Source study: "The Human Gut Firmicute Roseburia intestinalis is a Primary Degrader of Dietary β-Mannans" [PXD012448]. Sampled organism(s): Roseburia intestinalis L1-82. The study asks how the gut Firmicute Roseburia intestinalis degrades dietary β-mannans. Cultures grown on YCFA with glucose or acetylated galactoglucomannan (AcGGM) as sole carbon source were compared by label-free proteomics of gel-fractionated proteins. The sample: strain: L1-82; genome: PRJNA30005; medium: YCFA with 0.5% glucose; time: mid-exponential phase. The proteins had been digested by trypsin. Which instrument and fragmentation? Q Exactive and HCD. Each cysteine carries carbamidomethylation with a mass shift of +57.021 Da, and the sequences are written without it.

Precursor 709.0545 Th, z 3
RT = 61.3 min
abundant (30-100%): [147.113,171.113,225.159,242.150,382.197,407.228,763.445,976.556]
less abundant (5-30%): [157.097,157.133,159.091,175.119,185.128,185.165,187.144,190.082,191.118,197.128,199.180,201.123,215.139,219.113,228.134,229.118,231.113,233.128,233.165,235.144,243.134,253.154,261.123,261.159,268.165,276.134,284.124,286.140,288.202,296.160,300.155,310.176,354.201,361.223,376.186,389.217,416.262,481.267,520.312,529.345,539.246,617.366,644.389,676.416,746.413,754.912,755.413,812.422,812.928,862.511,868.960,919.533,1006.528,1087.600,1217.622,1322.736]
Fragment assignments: 407.228 y3, 171.113 b2, 763.445 y6-NH3, 242.150 b3, 147.113 y1, 276.134 GAF internal, 159.091 immonium W, 310.176 y2, 1322.736 y11, 376.186 FLD internal, 755.413 y12^2+ isotope, 300.155 GLE internal, 361.223 a4, 520.312 y4, 389.217 b4, 1006.528 y17^2+, 868.960 y14^2+, 812.928 y13^2+ isotope, 754.912 y12^2+, 812.422 y13^2+
Candidate sequences: {"IGAFLDWGLEKDLFLPYK": 0.99}
Modified residues: none | Backbone bonds with an ion: 11 of 17 | Organism: Roseburia intestinalis | Observed mass: 2124.142 Da | Stretches of unproven order: G8-F14